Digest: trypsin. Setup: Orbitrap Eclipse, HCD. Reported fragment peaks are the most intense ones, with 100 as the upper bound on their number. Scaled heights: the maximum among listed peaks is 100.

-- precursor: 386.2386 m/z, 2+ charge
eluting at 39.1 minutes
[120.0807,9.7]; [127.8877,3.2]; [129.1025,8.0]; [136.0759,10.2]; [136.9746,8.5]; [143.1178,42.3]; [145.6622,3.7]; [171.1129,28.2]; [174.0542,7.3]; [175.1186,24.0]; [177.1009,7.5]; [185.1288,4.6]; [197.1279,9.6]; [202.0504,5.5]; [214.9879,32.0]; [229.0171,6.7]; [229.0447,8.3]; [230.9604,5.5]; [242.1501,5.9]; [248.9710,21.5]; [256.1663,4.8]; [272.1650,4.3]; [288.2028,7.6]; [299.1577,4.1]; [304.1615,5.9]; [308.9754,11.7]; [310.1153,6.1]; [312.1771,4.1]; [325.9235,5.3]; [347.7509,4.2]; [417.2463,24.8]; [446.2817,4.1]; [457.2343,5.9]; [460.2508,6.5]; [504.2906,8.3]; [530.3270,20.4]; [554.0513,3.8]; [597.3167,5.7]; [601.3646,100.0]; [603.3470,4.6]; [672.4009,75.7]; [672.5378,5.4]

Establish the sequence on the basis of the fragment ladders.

The precursor has m/z 386.2386 and charge 2+, which gives a neutral mass of 770.463 Da.

y ladder, read from the C-terminal end, beginning with water plus a proton (19.018):
y1 175.1186: +156.1008 = R
y2 304.1615: +129.0429 = E
y3 417.2463: +113.0848 = L/I
y4 530.3270: +113.0807 = L/I
y5 601.3646: +71.0376 = A
y6 672.4009: +71.0363 = A
Delta (MH+ - last y): 99.07 = V

From the N-terminus, the b series, with one proton (1.007) as its origin:
b2 171.1129: +170.1056 = a gap, perhaps A + V, or G + L/I
b3 242.1501: +71.0372 = A

The spectrum matches VAALLER, whose calculated mass is 770.465 Da. The ladders do not distinguish L from I.

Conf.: 0.99
Annotation: 175.1186 = y(1); 304.1615 = y(2); 417.2463 = y(3); 530.3270 = y(4); 601.3646 = y(5); 672.4009 = y(6); 171.1129 = b(2); 242.1501 = b(3); 143.1178 = a(2); 185.1288 = int AL; 256.1663 = int AAL